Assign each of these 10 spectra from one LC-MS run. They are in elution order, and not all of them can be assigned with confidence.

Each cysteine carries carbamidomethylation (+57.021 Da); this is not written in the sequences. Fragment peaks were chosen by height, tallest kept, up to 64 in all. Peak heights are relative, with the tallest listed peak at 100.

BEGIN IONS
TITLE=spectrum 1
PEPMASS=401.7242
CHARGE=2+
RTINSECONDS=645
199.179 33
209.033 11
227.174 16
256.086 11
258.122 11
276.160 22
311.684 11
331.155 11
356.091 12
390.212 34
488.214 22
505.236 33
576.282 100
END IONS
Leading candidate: ILDAQSR - more likely than not, 70%
Fragment matches: y3+ 390.212; y5+ 576.282; b2+ 227.174; a2+ 199.179

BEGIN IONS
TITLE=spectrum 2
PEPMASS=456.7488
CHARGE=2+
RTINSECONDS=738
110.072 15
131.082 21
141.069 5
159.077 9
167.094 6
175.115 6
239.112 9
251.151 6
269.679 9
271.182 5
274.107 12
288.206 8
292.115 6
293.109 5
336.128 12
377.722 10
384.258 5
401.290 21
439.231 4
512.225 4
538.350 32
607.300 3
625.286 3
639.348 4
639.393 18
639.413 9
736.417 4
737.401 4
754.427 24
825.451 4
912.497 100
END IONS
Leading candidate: SADTHLLR - almost certain, 99%
Modifications: none
Chemical formula: C38H65N13O13
Fragment matches: y2+ 288.206; y3+ 401.290; y4+ 538.350; y4++ 269.679; y5+ 639.393; y6+ 754.427; y6++ 377.722; y7+ 825.451; b2+ 159.077; b3+ 274.107; b6+ 625.286; y2-NH3+ 271.182; y3-NH3+ 384.258; y6-H2O+ 736.417; y6-NH3+ 737.401; b2-H2O+ 141.069; a2+ 131.082; p+ 912.497; int HL 251.151; imm(H) 110.072

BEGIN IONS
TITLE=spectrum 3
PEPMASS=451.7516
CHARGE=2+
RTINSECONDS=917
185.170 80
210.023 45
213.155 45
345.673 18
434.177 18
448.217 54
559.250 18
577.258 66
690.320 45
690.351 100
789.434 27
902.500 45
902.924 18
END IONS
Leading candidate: LVIETGDR - highly likely, 90%
Modifications: none
Chemical formula: C38H67N11O14
Fragment matches: y4+ 448.217; y5+ 577.258; y6+ 690.351; y6++ 345.673; y5-H2O+ 559.250; p+ 902.500

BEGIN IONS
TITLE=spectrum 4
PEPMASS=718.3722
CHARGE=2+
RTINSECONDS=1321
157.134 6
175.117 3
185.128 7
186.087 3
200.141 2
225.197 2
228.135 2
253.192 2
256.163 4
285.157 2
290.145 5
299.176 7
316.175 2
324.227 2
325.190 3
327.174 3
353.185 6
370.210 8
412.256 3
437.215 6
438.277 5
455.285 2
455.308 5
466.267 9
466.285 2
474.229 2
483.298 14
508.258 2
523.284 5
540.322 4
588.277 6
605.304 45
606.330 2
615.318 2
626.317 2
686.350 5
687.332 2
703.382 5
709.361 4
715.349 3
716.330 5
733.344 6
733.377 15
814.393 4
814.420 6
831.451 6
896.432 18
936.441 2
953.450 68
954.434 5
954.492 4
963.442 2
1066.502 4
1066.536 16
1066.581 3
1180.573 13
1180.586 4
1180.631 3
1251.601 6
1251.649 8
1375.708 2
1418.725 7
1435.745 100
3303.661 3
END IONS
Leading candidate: ALANLGYQPAFDR - almost certain, 99%
Modifications: none
Chemical formula: C65H98N18O19
Fragment matches: y1+ 175.117; y2+ 290.145; y3+ 437.215; y4+ 508.258; y5+ 605.304; y6+ 733.377; y7+ 896.432; y8+ 953.450; y9+ 1066.536; y10+ 1180.573; y11+ 1251.601; y11++ 626.317; b2+ 185.128; b3+ 256.163; b4+ 370.210; b5+ 483.298; b6+ 540.322; b7+ 703.382; b8+ 831.451; y5-NH3+ 588.277; y6-H2O+ 715.349; y6-NH3+ 716.330; b4-NH3+ 353.185; b5-NH3+ 466.267; b6-NH3+ 523.284; b7-NH3+ 686.350; b8-NH3+ 814.420; a2+ 157.134; p-H2O++ 709.361; p+ 1435.745; int AN 186.087; int NL-CO 200.141; int NL 228.135; int NLG 285.157; int LANL 412.256

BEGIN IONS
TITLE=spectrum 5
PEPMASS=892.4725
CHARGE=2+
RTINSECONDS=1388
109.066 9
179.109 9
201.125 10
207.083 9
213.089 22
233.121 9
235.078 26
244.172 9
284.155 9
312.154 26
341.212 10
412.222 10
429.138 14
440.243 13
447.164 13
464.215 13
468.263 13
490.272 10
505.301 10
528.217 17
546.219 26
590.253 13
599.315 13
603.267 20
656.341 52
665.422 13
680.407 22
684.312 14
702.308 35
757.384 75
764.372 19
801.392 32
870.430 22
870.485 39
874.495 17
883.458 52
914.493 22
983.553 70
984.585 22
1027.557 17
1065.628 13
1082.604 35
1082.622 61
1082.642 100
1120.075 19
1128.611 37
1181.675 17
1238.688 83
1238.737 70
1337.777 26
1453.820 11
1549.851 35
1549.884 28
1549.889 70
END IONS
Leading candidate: M[Oxidation]SPDVGVVLLTGNGPSPK - almost certain, 99%
Modifications: oxidation on M1
Chemical formula: C77H130N20O26S
Fragment matches: y6+ 599.315; y7+ 656.341; y8+ 757.384; y10+ 983.553; y11+ 1082.622; y12+ 1181.675; y13+ 1238.688; y14+ 1337.777; y16+ 1549.851; b2+ 235.078; b5+ 546.219; b7+ 702.308; b8+ 801.392; b10+ 1027.557; b11+ 1128.611; b4-H2O+ 429.138; b5-H2O+ 528.217; b7-H2O+ 684.312; a2+ 207.083; p-H2O++ 883.458; int PD 213.089; int PDV 312.154

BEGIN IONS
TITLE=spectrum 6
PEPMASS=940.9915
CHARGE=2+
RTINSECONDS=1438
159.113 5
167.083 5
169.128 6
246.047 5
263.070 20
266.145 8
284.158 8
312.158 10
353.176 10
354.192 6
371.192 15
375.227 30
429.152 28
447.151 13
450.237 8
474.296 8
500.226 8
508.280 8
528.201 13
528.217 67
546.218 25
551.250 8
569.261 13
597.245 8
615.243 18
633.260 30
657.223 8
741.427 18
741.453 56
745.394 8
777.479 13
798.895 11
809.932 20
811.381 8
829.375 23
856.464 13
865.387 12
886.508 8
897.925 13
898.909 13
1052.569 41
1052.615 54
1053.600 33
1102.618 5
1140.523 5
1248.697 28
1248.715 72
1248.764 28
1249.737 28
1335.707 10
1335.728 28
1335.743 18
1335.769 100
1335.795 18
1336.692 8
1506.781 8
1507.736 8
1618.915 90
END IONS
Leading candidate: DM[Oxidation]PSVSPVPVDPVAVVEK - almost certain, 99%
Modifications: oxidation on M2
Chemical formula: C83H137N19O28S
Fragment matches: y3+ 375.227; y4+ 474.296; y7+ 741.453; y8+ 856.464; y10+ 1052.615; y12+ 1248.715; y13+ 1335.743; y16+ 1618.915; b2+ 263.070; b4+ 447.151; b5+ 546.218; b6+ 633.260; b8+ 829.375; b11+ 1140.523; b4-H2O+ 429.152; b5-H2O+ 528.217; b6-CH4SO+ 569.261; b6-H2O+ 615.243; b8-H2O+ 811.381; int PSV 284.158; int PVD 312.158; int PSVS 371.192; int PVPVD 508.280

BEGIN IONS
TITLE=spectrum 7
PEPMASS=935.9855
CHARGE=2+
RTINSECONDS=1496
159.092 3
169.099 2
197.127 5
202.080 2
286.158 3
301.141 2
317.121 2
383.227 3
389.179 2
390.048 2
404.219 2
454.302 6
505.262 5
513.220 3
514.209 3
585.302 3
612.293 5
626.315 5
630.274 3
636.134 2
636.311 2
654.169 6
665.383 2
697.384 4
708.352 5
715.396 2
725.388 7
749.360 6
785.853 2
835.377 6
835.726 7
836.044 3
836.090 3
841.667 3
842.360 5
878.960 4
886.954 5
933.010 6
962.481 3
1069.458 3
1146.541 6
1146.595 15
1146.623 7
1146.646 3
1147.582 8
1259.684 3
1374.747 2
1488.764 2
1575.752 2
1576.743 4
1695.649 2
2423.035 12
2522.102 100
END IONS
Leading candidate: VPVSNDIPSWGTLTAGEK - highly likely, 90%
Modifications: none
Chemical formula: C83H131N21O28
Fragment matches: y4+ 404.219; y5+ 505.262; y9+ 962.481; y11+ 1146.595; y12+ 1259.684; y15+ 1575.752; b2+ 197.127; b4+ 383.227; b6+ 612.293; b7+ 725.388; b7-NH3+ 708.352; a7+ 697.384; imm(W) 159.092

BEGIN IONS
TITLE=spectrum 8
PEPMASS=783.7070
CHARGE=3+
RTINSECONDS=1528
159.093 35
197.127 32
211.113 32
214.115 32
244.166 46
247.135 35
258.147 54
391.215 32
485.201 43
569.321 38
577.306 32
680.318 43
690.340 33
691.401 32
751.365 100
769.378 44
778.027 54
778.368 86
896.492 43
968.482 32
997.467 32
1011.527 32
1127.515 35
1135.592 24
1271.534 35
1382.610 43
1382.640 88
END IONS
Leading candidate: SLGVYAVNYPASNDFASSDFPK - highly likely, 90%
Modifications: none
Chemical formula: C107H153N25O35
Fragment matches: y2+ 244.166; y6+ 680.318; y7+ 751.365; y10+ 1127.515; y13+ 1382.610; b3+ 258.147; b11+ 1135.592; p-NH3+++ 778.027; int PASND 485.201; p-NH3+++ 13C 778.368

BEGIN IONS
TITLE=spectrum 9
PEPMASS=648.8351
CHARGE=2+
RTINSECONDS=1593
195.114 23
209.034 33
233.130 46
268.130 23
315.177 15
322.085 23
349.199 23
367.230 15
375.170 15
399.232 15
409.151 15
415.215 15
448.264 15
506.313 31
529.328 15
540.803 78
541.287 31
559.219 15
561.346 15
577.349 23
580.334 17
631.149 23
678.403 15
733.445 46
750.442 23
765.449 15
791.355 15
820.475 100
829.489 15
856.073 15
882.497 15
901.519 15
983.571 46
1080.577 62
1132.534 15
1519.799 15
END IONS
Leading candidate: DTPYSGVAAIFR - highly likely, 90%
Modifications: none
Chemical formula: C59H89N15O18
Fragment matches: y4+ 506.313; y5+ 577.349; y7+ 733.445; y7++ 367.230; y8+ 820.475; y10+ 1080.577; y10++ 540.803; b8+ 791.355

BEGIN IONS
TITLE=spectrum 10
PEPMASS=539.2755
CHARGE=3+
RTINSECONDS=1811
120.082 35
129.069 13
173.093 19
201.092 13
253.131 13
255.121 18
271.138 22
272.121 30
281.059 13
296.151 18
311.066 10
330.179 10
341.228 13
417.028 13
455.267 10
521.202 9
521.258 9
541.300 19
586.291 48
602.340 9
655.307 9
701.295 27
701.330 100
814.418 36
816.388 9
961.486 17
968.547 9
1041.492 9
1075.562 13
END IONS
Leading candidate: AEAIGVNFIDTYFR - highly likely, 90%
Modifications: none
Chemical formula: C75H110N18O22
Fragment matches: y4+ 586.291; y5+ 701.330; y6+ 814.418; y7+ 961.486; b2+ 201.092; b3+ 272.121; b6+ 541.300; a2+ 173.093; imm(F) 120.082

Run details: The sample: organism: Mycobacterium bovis BCG; medium: Sauton medium; extract: SDS-PAGE gel band, in-gel trypsin digest. The digest was prepared with trypsin. Acquisition was done on TripleTOF 5600.